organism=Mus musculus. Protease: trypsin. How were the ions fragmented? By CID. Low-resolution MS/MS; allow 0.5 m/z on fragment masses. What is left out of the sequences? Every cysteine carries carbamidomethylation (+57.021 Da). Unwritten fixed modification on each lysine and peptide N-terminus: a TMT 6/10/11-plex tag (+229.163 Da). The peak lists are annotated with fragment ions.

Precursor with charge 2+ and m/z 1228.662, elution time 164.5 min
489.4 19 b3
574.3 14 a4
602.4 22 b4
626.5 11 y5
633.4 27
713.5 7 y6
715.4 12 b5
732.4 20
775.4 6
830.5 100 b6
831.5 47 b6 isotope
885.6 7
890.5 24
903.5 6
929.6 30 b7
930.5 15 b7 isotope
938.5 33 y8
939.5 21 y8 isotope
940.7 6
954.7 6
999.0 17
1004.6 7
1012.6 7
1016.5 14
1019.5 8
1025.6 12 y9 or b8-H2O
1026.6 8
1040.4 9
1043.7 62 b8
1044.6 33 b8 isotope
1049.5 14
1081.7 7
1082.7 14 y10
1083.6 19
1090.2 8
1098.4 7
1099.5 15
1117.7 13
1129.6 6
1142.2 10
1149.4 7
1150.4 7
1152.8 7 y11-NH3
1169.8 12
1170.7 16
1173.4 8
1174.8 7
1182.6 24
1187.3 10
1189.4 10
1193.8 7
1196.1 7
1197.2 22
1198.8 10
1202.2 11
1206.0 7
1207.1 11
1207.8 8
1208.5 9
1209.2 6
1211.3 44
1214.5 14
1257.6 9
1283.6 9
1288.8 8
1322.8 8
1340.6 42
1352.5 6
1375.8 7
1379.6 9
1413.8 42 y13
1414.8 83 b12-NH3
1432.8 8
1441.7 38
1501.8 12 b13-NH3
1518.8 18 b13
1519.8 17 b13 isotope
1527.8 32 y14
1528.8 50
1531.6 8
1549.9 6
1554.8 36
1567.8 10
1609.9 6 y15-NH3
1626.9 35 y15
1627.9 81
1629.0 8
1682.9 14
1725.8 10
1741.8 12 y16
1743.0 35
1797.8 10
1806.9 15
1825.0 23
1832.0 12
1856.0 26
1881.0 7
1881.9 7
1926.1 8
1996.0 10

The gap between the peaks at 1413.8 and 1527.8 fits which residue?
The residue matching the gap of 114.0 is asparagine (N), residue mass 114.0.

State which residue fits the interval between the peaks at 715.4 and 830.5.
The step is 115.1; aspartate (D) has residue mass 115.0 and matches it.

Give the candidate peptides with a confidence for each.
MAGILDVNPFSGSPQSPQLIR
Estimated probability: 99%
Alternatives: none in contention

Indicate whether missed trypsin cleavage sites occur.
There are none.

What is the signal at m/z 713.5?
mz=713.5; ion=y6; description=the last 6 residues (SPQLIR), charge 1+

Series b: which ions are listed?
b3, b4, b5, b6, b7, b8 and b13.

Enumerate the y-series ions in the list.
y5, y6, y8, y10, y13, y14, y15 and y16.